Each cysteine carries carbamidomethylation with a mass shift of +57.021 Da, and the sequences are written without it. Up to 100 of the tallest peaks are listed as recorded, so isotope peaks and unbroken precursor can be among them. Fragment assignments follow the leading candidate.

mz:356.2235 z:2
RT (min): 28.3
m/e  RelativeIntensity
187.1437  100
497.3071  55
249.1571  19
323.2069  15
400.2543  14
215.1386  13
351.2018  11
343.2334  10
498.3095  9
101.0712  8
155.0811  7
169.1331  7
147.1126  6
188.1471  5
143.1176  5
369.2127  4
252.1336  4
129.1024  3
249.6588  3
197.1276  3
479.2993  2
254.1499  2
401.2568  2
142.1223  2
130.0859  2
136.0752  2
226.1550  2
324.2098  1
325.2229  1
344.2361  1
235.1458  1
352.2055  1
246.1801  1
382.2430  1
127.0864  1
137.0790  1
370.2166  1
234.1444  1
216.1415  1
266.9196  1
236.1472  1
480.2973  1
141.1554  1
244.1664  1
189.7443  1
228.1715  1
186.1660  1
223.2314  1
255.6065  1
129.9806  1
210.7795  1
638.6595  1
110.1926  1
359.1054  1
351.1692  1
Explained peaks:
- 187.1437: a2
- 497.3071: y5
- 249.1571: y5^2
- 400.2543: y4
- 215.1386: b2
- 351.2018: b4-H2O
- 343.2334: y3
- 498.3095: y5 13C
- 155.0811: internal PG
- 147.1126: y1
- 188.1471: a2 13C
- 369.2127: b4
- 252.1336: internal PGP
- 129.1024: y1-H2O
- 249.6588: y5^2 13C
- 197.1276: b2-H2O
- 254.1499: internal GPV
- 401.2568: y4 13C
- 130.0859: y1-NH3
- 325.2229: y3-H2O
- 344.2361: y3 13C
- 352.2055: b4-H2O 13C
- 246.1801: y2
- 382.2430: y4-H2O
- 127.0864: internal PG-CO
- 370.2166: b4 13C
- 216.1415: b2 13C
- 228.1715: y2-H2O
Ranked matches:
- TLPGPVK, probability 98%
Formula: C33H58N8O9
Theoretical neutral mass: 710.4327 Da
Mass error: -0.3 ppm
Explained intensity: 84%
Bond coverage: 5 of 6
Measured neutral mass: 710.432 Da

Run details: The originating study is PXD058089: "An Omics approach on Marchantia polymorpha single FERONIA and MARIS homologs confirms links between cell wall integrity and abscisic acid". Species sampled: Marchantia polymorpha. The digesting enzyme was trypsin. These are HCD spectra acquired on Q Exactive Plus.